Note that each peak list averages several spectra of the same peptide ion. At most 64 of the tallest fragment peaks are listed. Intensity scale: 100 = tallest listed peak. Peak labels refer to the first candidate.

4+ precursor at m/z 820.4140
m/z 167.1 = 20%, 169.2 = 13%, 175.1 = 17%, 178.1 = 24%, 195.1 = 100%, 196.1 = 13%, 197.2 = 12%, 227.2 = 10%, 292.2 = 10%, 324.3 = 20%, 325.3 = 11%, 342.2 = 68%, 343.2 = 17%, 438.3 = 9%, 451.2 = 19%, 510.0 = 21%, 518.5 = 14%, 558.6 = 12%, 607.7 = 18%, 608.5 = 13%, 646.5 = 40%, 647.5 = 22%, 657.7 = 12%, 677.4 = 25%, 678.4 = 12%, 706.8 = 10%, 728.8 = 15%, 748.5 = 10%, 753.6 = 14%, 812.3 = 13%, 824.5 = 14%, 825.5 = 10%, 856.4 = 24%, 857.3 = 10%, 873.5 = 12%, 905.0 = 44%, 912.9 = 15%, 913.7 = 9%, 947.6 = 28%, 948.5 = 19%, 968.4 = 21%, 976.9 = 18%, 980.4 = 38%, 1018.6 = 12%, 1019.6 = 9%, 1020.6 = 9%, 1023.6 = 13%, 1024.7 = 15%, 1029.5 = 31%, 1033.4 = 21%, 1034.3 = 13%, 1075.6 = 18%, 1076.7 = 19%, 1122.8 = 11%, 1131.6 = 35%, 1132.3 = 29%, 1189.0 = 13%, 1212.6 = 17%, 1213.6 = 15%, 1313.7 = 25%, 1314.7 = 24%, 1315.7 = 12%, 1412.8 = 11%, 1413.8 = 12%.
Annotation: 167.1 [a2]; 175.1 [y1]; 195.1 [b2]; 342.2 [b3]; 510.0 [b9(2+)]; 518.5 [y4]; 558.6 [b10(2+)]; 646.5 [y5]; 748.5 [b7-H2O or y20-H2O(3+)]; 873.5 [y7-NH3]; 947.6 [y8]; 948.5 [y8 isotope]; 976.9 [y17(2+)]; 1018.6 [b9]; 1019.6 [b9 isotope]; 1033.4 [y18(2+)]; 1075.6 [y9]; 1131.6 [y20(2+)]; 1189.0 [y21(2+)]; 1212.6 [y10]; 1213.6 [y10 isotope]; 1313.7 [y11]; 1314.7 [y11 isotope]; 1412.8 [y12]; 1413.8 [y12 isotope]
Ranked matches:
1) GHFPEPTHDPVIQIANLVTHQGEDQPFVR [99%]
Modified residues: none; Formula: C147H220N42O44; Calculated mass: 3277.6269 Da; Explained intensity: 48%; Order not shown by the fragments: G1-H2, P4-H8, Q13-L17, G22-D24, P26-V28

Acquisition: Sample species: Zea mays. Fragmentation mode: HCD. Fragment masses are of low resolution, good to about 0.5 m/z.